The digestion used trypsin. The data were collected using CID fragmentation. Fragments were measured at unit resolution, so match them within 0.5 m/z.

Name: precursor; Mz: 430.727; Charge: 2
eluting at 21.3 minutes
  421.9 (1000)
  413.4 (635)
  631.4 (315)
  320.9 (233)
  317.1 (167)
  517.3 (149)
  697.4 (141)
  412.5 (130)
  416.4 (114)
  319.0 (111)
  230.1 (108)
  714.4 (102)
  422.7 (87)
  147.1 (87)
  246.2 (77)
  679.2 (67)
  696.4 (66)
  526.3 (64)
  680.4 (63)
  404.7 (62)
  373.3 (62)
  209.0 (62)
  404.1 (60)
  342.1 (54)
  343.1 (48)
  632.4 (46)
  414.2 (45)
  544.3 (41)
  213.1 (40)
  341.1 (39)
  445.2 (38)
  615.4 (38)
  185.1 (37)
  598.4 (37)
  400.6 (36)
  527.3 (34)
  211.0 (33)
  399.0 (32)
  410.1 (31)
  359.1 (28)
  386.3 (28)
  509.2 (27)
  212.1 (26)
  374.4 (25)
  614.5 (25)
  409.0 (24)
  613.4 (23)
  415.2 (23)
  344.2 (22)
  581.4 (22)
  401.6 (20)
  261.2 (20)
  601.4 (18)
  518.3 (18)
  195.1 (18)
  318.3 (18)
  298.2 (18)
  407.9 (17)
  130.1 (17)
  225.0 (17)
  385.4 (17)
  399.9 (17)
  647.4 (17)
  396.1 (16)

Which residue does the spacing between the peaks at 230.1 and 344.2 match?
The gap comes to 114.1. The residue that fits is asparagine (N), residue mass 114.0.

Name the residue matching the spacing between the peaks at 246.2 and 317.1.
The separation is 70.9, consistent with alanine (A) at residue mass 71.0.

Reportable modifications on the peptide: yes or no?
None.

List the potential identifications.
DNNTVAVK
Certainty: firm

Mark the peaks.
421.9: prec-18(2+); 631.4: y6; 317.1: y3; 517.3: y5; 697.4: b7-17; 416.4: y4; 230.1: b2; 714.4: b7; 147.1: y1; 246.2: y2; 526.3: b5-18; 632.4: y6 isotope; 544.3: b5; 213.1: b2-17; 445.2: b4; 615.4: b6; 613.4: y6-18; 344.2: b3; 518.3: y5 isotope

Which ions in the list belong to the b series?
b2, b3, b4, b5, b6 and b7.

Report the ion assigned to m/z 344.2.
The ion b3 gives the peak at m/z 344.2; it corresponds to the first 3 residues (DNN), charge 1+.